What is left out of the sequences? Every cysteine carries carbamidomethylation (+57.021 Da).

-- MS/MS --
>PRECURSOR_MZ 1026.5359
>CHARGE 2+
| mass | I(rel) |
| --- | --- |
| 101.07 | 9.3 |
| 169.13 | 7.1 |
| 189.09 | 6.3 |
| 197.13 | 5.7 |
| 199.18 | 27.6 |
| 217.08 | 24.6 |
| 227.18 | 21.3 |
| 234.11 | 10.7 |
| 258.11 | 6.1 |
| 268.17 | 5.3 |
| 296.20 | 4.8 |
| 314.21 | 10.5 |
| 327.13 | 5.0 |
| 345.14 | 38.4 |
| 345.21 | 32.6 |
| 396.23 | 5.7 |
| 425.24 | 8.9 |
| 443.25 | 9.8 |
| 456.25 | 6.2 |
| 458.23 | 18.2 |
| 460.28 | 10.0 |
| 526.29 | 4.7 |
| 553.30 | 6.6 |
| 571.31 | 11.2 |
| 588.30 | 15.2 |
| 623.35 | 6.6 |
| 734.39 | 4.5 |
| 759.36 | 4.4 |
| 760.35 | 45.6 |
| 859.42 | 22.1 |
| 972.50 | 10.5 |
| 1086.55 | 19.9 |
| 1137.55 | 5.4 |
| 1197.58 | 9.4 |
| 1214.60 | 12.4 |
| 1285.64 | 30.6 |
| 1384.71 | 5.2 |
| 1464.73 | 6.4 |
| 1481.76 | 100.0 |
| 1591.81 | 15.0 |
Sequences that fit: {"LISEQPVAQNLVGDN[Deamidated]QPTK": "likely", "LISEQPVAQNLVGDNQ[Deamidated]PTK": "unlikely"}
Observed mass: 2051.057 Da
What each peak is, taking the likeliest candidate:
y3	345.21
y5	588.30
y7	760.35
y8	859.42
y9	972.50
y10	1086.55
y11	1214.60
y12	1285.64
y13	1384.71
y14	1481.76
b2	227.18
b3	314.21
b4	443.25
b5	571.31
y4-NH3	456.25
y11-NH3	1197.58
y14-NH3	1464.73
y15-H2O	1591.81
b3-H2O	296.20
b4-H2O	425.24
b5-H2O	553.30
a2	199.18
internal PV-CO	169.13
internal SE-CO	189.09
internal PV	197.13
internal SE	217.08
internal EQ	258.11
internal PVA	268.17
internal SEQ-H2O	327.13
internal SEQ	345.14
internal QPVA	396.23
internal ISEQ	458.23
internal PVAQNL	623.35
Imm-Q	101.07

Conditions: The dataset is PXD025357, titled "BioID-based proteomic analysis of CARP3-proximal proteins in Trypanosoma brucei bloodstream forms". Sampled organism(s): Trypanosoma brucei. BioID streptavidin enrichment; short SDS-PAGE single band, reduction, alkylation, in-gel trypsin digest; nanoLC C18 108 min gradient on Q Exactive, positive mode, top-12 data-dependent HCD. Conditions of this sample: material: cells; time: bloodstream form. The proteins were cleaved with trypsin. Tandem mass spectra were obtained on Q Exactive. Multiply charged fragments may be listed at their singly charged m/z, since the data were charge-deconvoluted.